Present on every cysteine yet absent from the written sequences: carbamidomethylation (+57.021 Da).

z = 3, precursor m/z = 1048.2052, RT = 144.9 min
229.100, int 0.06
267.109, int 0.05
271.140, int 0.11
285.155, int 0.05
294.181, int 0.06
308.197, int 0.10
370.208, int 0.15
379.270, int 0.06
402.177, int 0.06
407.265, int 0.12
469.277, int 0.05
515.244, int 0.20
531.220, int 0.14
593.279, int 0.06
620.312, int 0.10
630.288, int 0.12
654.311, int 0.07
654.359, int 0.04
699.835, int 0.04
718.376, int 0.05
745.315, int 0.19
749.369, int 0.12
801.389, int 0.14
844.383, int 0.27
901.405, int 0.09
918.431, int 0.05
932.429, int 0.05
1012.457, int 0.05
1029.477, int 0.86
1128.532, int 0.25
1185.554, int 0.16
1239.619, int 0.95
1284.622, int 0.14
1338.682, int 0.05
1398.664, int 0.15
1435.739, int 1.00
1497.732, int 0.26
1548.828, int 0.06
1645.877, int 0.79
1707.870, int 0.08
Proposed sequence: YTHEVDVGQVGVNVPIPVPLPMFSFTGSR, confident, 99%
Mods: none
Molecular formula: C144H220N36O41S
Precursor error: -0.6 ppm
Share of listed intensity explained: 82%
Backbone bonds with an ion: 17 of 28
Observed mass: 3141.594 Da
Identified fragments: 801.389 [y7], 932.429 [y8], 1239.619 [y11], 620.312 [y11^2], 1338.682 [y12], 1435.739 [y13], 718.376 [y13^2], 1548.828 [y14], 1645.877 [y15], 402.177 [b3], 531.220 [b4], 630.288 [b5], 745.315 [b6], 844.383 [b7], 901.405 [b8], 1128.532 [b10], 1185.554 [b11], 593.279 [b11^2], 1284.622 [b12], 1398.664 [b13], 699.835 [b13^2], 1497.732 [b14], 749.369 [b14^2], 1707.870 [b16], 1012.457 [y9-NH3], 229.100 [int. PM], 267.109 [int. HE], 271.140 [int. GVN], 285.155 [int. VGQ], 294.181 [int. PVP], 308.197 [int. PIP], 370.208 [int. VGVN], 407.265 [int. VPIP]

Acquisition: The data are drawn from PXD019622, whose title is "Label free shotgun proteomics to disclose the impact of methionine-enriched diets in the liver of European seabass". The sample derives from Dicentrarchus labrax. Recorded for this sample: material: liver; time: 85 days of feeding. Digestion protease: trypsin. The data come from Q Exactive.